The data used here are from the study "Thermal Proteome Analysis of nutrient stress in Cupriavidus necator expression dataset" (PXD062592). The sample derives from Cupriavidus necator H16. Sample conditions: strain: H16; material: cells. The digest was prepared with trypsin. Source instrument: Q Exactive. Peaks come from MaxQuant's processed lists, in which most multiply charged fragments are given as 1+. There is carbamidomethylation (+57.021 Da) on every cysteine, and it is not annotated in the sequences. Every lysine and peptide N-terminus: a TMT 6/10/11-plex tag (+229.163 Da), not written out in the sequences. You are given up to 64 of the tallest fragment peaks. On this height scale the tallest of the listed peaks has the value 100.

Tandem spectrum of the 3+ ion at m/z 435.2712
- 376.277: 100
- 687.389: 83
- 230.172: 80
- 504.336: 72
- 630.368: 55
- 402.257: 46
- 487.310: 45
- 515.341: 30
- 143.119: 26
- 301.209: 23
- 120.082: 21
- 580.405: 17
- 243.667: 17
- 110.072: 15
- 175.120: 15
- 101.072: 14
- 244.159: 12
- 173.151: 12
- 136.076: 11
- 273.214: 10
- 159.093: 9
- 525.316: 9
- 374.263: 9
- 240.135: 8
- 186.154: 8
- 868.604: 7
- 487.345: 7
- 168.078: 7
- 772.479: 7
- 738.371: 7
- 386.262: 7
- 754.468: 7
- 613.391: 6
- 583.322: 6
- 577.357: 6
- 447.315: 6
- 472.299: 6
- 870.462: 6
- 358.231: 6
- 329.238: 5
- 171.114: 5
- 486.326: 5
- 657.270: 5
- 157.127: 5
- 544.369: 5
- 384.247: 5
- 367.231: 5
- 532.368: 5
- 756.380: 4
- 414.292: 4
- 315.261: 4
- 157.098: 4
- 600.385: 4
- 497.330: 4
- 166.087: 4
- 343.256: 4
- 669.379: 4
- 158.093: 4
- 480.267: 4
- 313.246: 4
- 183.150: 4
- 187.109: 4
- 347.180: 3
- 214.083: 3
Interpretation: ATLDGLQK
Certainty: 0.99
Also possible: none
PTMs: only the fixed ones
Theoretical neutral mass: 1302.7913 Da
Error: +0.4 ppm
Bond coverage: 7 of 7
Protein match: Small ribosomal subunit protein uS5 (rpsE, Q0K636)
Protein positions: 145-152
Species: Cupriavidus necator
Measured neutral mass: 1302.792 Da
What each peak is: imm. Q = 101.072, GL-CO internal = 143.119, GL internal = 171.114, whole tag = 230.172, y(2)-NH3++ = 244.159, a(1) = 273.214, b(1) = 301.209, a(2) = 374.263, y(1) = 376.277, b(2)-H2O = 384.247, b(2) = 402.257, y(2)-H2O = 486.326, y(2)-NH3 = 487.310, a(3) = 487.345, b(3)-H2O = 497.330, y(2) = 504.336, b(3) = 515.341, b(4) = 630.368, b(5)-H2O = 669.379, b(5) = 687.389